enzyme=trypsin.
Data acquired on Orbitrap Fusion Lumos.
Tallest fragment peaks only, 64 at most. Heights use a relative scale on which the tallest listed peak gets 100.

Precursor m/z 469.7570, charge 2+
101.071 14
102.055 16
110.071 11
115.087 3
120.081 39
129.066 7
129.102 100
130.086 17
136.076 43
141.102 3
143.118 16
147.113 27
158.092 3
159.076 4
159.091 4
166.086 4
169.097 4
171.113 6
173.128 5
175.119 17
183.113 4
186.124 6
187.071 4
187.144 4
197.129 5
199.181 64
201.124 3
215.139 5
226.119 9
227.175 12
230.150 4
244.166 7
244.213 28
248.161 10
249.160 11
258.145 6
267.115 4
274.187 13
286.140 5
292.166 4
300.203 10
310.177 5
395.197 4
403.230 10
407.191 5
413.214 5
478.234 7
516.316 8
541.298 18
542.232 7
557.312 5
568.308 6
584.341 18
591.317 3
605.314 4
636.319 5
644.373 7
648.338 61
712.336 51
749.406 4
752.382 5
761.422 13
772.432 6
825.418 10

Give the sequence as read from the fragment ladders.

The precursor m/z of 469.7570 at charge 2+ translates to a neutral mass of 937.499 Da.

Series: y; read from: C-terminus; start: water plus a proton (19.018):
y1 147.113: +128.095 = K
y2 248.161: +101.048 = T
y3 395.197: +147.036 = M(+15.99)
y4 542.232: +147.035 = M(+15.99)
y6 712.336: +170.104 = a mass that would fit A + V, or G + L/I
y7 825.418: +113.082 = L/I
From: last y ion; to: whole peptide (MH+); difference: 113.09 = L/I

That gives LL(170.104 Da)M[Oxidation]M[Oxidation]TK; these steps do not settle the rest. I and L are not distinguished.

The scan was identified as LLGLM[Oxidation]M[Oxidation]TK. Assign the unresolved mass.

Gap 170.104 -> GL (170.106)
The whole peptide comes to 937.498 Da, against 937.499 measured.

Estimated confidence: confident
Labelled peaks:
y1-H2O	129.102
y1-NH3	130.086
y1	147.113
a2	199.181
b2	227.175
y2-H2O	230.150
y2	248.161
y3	395.197
y7++	413.214
y4-CH4SO	478.234
y4	542.232
y5-CH4SO	591.317
y6-CH4SO	648.338
y6	712.336
y7-CH4SO	761.422
y7	825.418